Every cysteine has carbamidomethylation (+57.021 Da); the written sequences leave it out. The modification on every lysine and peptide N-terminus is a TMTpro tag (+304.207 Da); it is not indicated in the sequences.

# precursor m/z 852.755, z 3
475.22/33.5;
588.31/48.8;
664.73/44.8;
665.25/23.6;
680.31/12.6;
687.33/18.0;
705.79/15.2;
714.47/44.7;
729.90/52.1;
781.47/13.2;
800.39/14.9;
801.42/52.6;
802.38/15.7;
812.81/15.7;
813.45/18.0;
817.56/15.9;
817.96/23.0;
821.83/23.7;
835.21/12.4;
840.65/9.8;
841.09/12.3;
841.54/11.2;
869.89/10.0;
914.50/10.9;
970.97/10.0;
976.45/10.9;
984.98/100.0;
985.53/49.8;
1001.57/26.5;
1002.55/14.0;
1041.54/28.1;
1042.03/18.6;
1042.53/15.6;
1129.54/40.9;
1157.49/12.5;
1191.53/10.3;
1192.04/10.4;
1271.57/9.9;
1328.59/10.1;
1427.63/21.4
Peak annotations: y4 = 475.22, y5 = 588.31, y6 = 687.33, y7 = 801.42, y8 = 914.50, y9 = 1001.57, y10 = 1129.54, b8 = 1157.49, b9 = 1271.57, b10 = 1328.59, b10(2+) = 664.73, b11 = 1427.63, b11(2+) = 714.47, b13(2+) = 821.83, b16(2+) = 984.98, b17(2+) = 1041.54, b20(2+) = 1192.04, y7 M+1 = 802.38, y9 M+1 = 1002.55
Putative IDs:
* SGLDDSYDNGVQSLNVLNDAR 0.99
Modified residues: only the fixed ones | Formula: C100[13C]7H171N29[15N]2O41 | Calculated mass: 2555.2424 Da | Cleavages seen: 11 of 20 | Protein match: Putative secreted protein (KY5_2805, A0A291Q8M6) | Protein's organism: Streptomyces formicae | Order taken from the database: S1-D8, N18-A20

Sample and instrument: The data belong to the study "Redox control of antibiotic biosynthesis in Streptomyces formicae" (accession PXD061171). Sample organism: Streptomyces formicae. Conditions of this sample: material: whole-cell biomass; medium: SFM agar; time: 5 days growth. The protease used was trypsin. Tandem mass spectra were obtained on Orbitrap Eclipse by means of CID fragmentation. Fragment m/z values are accurate only to about 0.5.